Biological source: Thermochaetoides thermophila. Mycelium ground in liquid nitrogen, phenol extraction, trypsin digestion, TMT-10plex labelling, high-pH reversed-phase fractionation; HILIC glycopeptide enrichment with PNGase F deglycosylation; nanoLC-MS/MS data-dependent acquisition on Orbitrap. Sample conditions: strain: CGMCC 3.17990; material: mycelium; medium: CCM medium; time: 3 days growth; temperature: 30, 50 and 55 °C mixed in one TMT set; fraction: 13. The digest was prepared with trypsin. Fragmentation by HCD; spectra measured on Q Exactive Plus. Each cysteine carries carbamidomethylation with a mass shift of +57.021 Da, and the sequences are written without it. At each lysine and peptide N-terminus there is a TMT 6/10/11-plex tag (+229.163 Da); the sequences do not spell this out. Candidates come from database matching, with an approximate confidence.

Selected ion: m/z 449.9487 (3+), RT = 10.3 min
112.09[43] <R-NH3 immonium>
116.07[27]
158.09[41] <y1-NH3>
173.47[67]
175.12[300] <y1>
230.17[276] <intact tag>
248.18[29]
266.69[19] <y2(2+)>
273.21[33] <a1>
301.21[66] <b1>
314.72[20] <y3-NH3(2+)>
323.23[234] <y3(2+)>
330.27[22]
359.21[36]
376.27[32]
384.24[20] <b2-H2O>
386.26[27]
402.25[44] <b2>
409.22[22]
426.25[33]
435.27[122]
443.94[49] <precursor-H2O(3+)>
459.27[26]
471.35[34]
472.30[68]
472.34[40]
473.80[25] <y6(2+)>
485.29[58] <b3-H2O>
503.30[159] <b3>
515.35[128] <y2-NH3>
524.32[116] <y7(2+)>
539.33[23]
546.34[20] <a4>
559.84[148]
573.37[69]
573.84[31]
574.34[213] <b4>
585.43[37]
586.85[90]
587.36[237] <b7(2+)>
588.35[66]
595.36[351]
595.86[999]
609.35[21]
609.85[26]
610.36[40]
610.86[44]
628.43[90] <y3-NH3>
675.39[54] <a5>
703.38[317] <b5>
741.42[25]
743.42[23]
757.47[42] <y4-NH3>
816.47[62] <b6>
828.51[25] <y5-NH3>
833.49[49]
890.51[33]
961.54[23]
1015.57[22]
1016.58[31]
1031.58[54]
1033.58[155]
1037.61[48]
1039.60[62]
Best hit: ATTAELKR
How sure: almost certain, 99%
Mods: only the fixed ones
Elemental formula: C53[13C]8H108N14[15N]2O17
Theoretical neutral mass: 1346.8287 Da
Explained intensity: 47%
Cleavages seen: 7 of 7
Source protein: MEMO1 family protein (CTHT_0048080, G0SAX0)
Residues: 111-118
Species: Chaetomium thermophilum
Precursor neutral mass: 1346.824 Da